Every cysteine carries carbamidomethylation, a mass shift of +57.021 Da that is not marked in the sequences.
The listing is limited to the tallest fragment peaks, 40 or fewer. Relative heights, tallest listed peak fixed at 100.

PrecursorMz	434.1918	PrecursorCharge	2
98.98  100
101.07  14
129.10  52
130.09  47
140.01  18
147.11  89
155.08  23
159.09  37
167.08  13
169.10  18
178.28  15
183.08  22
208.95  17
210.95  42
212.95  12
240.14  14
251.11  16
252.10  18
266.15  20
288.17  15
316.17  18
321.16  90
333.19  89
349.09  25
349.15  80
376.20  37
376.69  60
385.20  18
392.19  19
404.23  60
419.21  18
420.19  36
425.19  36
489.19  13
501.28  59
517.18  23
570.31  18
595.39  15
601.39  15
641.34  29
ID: QAS[+79.9663]PAWK
Confidence: 0.99
Mods: phosphorylation on S3
Formula: C36H55N10O13P
Theoretical neutral mass: 866.3688 Da
Precursor error: +0.3 ppm
Annotated peaks: 147.11 (y1) | 333.19 (y2) | 404.23 (y3) | 501.28 (y4) | 129.10 (y1-18) | 130.09 (y1-17) | 316.17 (y2-17) | 570.31 (y5-98) | 641.34 (y6-98) | 183.08 (b2-17) | 349.09 (b3-18) | 517.18 (b5-18) | 101.07 (a1) | 385.20 (p-98^2) | 425.19 (p-18^2) | 169.10 (int PA) | 159.09 (Imm-W)

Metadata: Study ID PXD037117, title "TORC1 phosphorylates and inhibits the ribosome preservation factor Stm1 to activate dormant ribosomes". Organisms in this study: Saccharomyces cerevisiae and Homo sapiens. Data were collected on Orbitrap Fusion Lumos.